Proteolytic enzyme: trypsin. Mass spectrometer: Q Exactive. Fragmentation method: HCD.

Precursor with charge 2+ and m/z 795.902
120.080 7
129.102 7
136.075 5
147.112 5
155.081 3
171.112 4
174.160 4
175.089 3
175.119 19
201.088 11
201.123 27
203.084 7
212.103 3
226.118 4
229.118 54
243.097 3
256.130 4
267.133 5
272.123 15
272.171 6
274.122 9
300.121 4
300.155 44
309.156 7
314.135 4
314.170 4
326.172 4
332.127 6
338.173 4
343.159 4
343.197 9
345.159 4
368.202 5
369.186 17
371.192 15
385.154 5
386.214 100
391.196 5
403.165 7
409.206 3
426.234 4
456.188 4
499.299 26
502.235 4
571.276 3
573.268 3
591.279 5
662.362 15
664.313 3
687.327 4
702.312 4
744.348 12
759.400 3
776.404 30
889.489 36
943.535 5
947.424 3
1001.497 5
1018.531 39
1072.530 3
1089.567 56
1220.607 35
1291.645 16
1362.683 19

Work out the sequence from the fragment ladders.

From precursor m/z 795.902 and charge 2+, the neutral mass comes to 1589.789 Da.

y fragments, read from the C-terminus, starting with one water and one proton (19.018):
y1 175.119: +156.101 = R
y3 386.214: +211.095 = a gap (could be N + P, in either order)
y4 499.299: +113.085 = L/I
y5 662.362: +163.063 = Y
y6 776.404: +114.042 = N
y7 889.489: +113.085 = L/I
y8 1018.531: +129.042 = E
y9 1089.567: +71.036 = A
y10 1220.607: +131.040 = M
y11 1291.645: +71.038 = A
y12 1362.683: +71.038 = A
Whole peptide (MH+) minus the last y ion: 228.11 = a gap (could be D + L/I, or E + V, in either order)

The b ions, taken from the N-terminus, build up from a proton (1.007):
b2 229.118: +228.111 = a gap (could be D + L/I, or E + V, or M + P, in either order)
b3 300.155: +71.037 = A
b4 371.192: +71.037 = A
b5 502.235: +131.043 = M
b6 573.268: +71.033 = A
b7 702.312: +129.044 = E

That gives {228.111}AAMAELNYL{211.095}R; these steps do not settle the rest. L stands for leucine or isoleucine, which have the same mass.

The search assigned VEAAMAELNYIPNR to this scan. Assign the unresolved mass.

VE weighs 228.111, for the gap of 228.111.
PN weighs 211.096, for the gap of 211.095.
Calculated mass 1589.787 Da; observed 1589.789 Da.

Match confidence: 99%
Fragment annotation: 175.119 y1 | 386.214 y3 | 499.299 y4 | 662.362 y5 | 776.404 y6 | 889.489 y7 | 1018.531 y8 | 1089.567 y9 | 1220.607 y10 | 1291.645 y11 | 1362.683 y12 | 229.118 b2 | 300.155 b3 | 371.192 b4 | 502.235 b5 | 573.268 b6 | 702.312 b7 | 368.202 y3-H2O | 369.186 y3-NH3 | 1001.497 y8-NH3 | 201.123 a2 | 343.197 a4 | 175.089 internal AM-CO | 201.088 internal EA | 203.084 internal AM | 212.103 internal PN | 272.123 internal EAA | 274.122 internal AAM | 314.170 internal AEL | 332.127 internal MAE | 345.159 internal AAMA | 391.196 internal LNY | 403.165 internal EAAM | 136.075 immonium Y